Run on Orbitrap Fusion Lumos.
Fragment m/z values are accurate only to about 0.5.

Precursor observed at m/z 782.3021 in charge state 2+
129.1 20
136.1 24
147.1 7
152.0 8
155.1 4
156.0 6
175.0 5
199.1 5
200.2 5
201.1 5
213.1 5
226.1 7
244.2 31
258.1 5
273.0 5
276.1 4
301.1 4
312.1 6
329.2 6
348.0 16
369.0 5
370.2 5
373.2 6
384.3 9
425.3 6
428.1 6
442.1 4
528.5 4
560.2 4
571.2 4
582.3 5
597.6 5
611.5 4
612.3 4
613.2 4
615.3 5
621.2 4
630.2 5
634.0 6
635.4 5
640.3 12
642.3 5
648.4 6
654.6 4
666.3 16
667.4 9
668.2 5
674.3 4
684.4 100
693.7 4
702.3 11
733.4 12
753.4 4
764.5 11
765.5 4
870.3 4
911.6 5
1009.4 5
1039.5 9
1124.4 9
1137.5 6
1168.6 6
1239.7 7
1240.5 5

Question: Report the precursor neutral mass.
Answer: By the relation M = (m/z − 1.00728) × 2, M is 1562.590 Da.

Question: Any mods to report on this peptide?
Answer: Yes, namely phosphorylation on T7 and phosphorylation on T12.

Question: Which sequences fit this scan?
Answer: KAEGAGT[Phospho]EEEGT[Phospho]PK (prob. 99%)

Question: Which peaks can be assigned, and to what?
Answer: 147.1 y1 | 244.2 y2 | 425.3 y3 | 329.2 b3 | 129.1 y1-H2O | 226.1 y2-H2O | 384.3 y4-H3PO4 | 642.3 y6-H3PO4 | 1009.4 y9-H3PO4 | 1137.5 y11-H3PO4 | 312.1 b3-NH3 | 301.1 a3 | 733.4 p-H3PO4 2+

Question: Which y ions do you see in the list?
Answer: y1, y2 and y3.